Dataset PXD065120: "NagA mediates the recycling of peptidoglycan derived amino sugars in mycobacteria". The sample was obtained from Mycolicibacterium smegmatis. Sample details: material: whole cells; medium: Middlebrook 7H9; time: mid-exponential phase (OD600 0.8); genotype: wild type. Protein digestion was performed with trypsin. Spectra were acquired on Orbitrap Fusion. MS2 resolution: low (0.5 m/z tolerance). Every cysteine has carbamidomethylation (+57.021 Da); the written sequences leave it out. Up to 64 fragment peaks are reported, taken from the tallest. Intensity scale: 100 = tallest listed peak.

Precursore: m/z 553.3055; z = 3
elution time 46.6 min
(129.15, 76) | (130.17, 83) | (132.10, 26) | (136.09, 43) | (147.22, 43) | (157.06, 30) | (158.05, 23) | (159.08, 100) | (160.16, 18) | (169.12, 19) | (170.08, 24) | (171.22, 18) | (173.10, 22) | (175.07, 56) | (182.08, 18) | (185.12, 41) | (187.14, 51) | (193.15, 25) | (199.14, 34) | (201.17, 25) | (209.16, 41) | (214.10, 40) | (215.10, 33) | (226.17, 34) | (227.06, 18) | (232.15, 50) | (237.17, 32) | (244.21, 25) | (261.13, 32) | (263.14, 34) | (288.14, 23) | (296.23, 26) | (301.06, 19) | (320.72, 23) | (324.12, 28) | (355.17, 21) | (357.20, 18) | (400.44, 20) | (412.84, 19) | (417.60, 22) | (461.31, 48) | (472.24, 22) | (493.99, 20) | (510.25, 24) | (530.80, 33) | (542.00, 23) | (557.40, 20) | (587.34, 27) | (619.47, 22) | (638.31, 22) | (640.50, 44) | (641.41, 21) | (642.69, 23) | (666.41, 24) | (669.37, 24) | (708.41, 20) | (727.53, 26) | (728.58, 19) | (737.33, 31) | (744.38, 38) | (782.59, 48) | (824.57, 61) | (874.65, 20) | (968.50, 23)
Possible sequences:
1) VHVDTGGAPPSPALLAR (confident)
Theoretical neutral mass: 1656.8948 Da | Mass error: -0.0 ppm | Matched intensity: 29% | Backbone bonds with an ion: 9 of 16 | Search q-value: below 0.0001 | Precursor neutral mass: 1656.895 Da | Residues whose order the peaks leave open: V1-H2, V3-D4, T5-G7, P12-A13, L14-A16
What each peak is:
(129.15, 76) [?] | (130.17, 83) [?] | (132.10, 26) [?] | (136.09, 43) [?] | (147.22, 43) [?] | (157.06, 30) [y1-18] | (158.05, 23) [?] | (159.08, 100) [?] | (160.16, 18) [?] | (169.12, 19) [?] | (170.08, 24) [?] | (171.22, 18) [?] | (173.10, 22) [?] | (175.07, 56) [y1] | (182.08, 18) [?] | (185.12, 41) [?] | (187.14, 51) [?] | (193.15, 25) [?] | (199.14, 34) [?] | (201.17, 25) [?] | (209.16, 41) [a2] | (214.10, 40) [?] | (215.10, 33) [?] | (226.17, 34) [b4(2+)] | (227.06, 18) [?] | (232.15, 50) [?] | (237.17, 32) [b2] | (244.21, 25) [?] | (261.13, 32) [?] | (263.14, 34) [?] | (288.14, 23) [?] | (296.23, 26) [?] | (301.06, 19) [?] | (320.72, 23) [y6(2+)] | (324.12, 28) [?] | (355.17, 21) [?] | (357.20, 18) [?] | (400.44, 20) [?] | (412.84, 19) [y8(2+)] | (417.60, 22) [b9(2+)] | (461.31, 48) [y9(2+)] | (472.24, 22) [y4] | (493.99, 20) [?] | (510.25, 24) [b11(2+)] | (530.80, 33) [?] | (542.00, 23) [?] | (557.40, 20) [?] | (587.34, 27) [?] | (619.47, 22) [?] | (638.31, 22) [a7] | (640.50, 44) [y6] | (641.41, 21) [y6 M+1] | (642.69, 23) [?] | (666.41, 24) [b7] | (669.37, 24) [?] | (708.41, 20) [?] | (727.53, 26) [y7] | (728.58, 19) [?] | (737.33, 31) [b8] | (744.38, 38) [?] | (782.59, 48) [?] | (824.57, 61) [y8] | (874.65, 20) [?] | (968.50, 23) [?]